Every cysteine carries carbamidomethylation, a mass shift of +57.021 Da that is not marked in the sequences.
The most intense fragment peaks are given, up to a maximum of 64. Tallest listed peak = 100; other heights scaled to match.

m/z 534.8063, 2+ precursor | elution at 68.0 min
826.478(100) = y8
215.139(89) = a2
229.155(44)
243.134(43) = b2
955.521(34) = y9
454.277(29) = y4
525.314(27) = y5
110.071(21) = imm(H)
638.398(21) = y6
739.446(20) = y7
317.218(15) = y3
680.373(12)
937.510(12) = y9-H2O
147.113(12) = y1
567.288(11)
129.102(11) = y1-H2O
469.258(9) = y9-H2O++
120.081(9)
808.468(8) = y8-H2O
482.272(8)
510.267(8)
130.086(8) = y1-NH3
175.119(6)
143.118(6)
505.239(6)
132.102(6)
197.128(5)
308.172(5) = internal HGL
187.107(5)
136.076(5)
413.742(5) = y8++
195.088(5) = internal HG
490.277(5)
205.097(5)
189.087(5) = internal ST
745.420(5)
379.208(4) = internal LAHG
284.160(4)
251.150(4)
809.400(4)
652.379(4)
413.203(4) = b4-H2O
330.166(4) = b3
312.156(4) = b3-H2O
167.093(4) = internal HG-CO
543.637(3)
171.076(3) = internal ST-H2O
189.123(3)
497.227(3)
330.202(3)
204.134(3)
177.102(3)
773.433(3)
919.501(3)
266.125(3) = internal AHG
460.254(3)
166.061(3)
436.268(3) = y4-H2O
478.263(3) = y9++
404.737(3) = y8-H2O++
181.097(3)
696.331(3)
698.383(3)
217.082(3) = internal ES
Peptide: LESTLAHGLK [0.99]
PTMs: none; Calculated monoisotopic mass: 1067.5975 Da; Share of listed intensity explained: 72%; Cleavages seen: 8 of 9; Protein's organism: Bos taurus; Measured neutral mass: 1067.598 Da; Order not shown by the fragments: G8-L9

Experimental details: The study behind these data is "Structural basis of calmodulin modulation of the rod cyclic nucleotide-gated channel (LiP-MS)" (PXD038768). Organism(s): Bos taurus. Conditions of this sample: material: rod outer segment membranes. Digestion was done with trypsin. Mass spectrometer Orbitrap Exploris 480, fragmentation HCD.